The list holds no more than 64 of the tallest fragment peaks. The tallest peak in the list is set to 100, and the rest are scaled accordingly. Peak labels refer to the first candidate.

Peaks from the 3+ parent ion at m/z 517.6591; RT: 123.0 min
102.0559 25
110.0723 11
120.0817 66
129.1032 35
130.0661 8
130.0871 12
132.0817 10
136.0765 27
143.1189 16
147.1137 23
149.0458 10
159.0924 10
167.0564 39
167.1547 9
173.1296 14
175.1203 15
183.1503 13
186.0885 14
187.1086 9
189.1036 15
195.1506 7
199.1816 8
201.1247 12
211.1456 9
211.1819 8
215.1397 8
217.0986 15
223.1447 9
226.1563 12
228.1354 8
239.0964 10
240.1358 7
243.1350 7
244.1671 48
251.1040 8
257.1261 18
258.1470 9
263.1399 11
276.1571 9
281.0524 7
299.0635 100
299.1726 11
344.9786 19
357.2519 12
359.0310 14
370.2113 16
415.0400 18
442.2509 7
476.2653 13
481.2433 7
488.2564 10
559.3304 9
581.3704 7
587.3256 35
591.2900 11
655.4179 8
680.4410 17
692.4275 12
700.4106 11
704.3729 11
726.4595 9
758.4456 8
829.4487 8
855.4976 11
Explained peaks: 147.11 -> y1, 276.16 -> y2, 758.45 -> y7, 226.16 -> b2, 581.37 -> b5, 680.44 -> b6, 129.10 -> y1-18, 130.09 -> y1-17, 258.15 -> y2-18, 102.06 -> imm E
Candidate: KPLLEVLNAALIEK - fairly confident, 90%
Mods: none
Chemical formula: C72H127N17O20
Error: +7.2 ppm
Explained intensity: 16%
Backbone bonds with an ion: 6 of 13
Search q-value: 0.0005
Taxon: Candida albicans

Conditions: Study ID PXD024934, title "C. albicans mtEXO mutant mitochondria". Taxon: Candida albicans. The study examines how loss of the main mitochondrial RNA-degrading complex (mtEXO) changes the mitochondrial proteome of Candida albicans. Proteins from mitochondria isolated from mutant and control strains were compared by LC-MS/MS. Sample conditions: material: isolated mitochondria; extract: FASP trypsin digest. For digestion, trypsin was used. Which instrument and fragmentation? LTQ Orbitrap Elite and HCD.